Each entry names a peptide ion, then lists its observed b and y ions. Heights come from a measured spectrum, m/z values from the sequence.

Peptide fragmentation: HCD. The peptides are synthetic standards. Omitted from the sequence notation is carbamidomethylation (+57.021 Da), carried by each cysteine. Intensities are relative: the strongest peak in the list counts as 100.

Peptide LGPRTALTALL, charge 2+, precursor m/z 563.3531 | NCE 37
  881.520; 100.0 [b9]
  810.483; 30.0 [b8]
  245.186; 22.0 [y2]
  709.436; 18.0 [b7]
  132.102; 13.0 [y1]
  596.352; 12.0 [b6]
  994.604; 12.0 [b10]
  405.745; 6.0 [b8 2+]
  441.264; 4.0 [b9 2+]
  424.267; 3.0 [b4]
  171.113; 2.0 [b2]
  298.679; 2.0 [b6 2+]
  355.221; 2.0 [b7 2+]
  525.314; 2.0 [b5]
  268.166; 1.0 [b3]

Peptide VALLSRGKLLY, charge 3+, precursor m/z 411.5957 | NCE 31
  567.356; 100.0 [y10 2+]
  531.837; 80.0 [y9 2+]
  295.165; 41.0 [y2]
  171.113; 36.0 [b2]
  475.295; 35.0 [y8 2+]
  182.081; 33.0 [y1]
  836.499; 22.0 [y7]
  949.583; 21.0 [y8]
  418.753; 5.0 [y7 2+]
  284.197; 2.0 [b3]
  593.366; 2.0 [y5]
  749.467; 2.0 [y6]
  408.249; 1.0 [y3]
  526.353; 1.0 [b10 2+]

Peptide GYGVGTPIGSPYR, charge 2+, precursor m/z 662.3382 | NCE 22
  789.425; 100.0 [y7]
  947.495; 61.0 [y9]
  535.251; 24.0 [b6]
  377.182; 23.0 [b4]
  552.296; 20.0 [y11 2+]
  278.114; 19.0 [b3]
  579.289; 15.0 [y5]
  890.473; 13.0 [y8]
  435.235; 11.0 [y3]
  221.092; 6.0 [b2]
  434.203; 6.0 [b5]
  523.785; 6.0 [y10 2+]
  1103.584; 6.0 [y11]
  395.216; 5.0 [y7 2+]
  522.267; 5.0 [y4]
  745.388; 4.0 [b8]
  889.441; 3.0 [b10]
  175.119; 2.0 [y1]
  445.740; 2.0 [y8 2+]
  692.373; 2.0 [y6]
  1046.563; 2.0 [y10]
  633.828; 1.0 [y12 2+]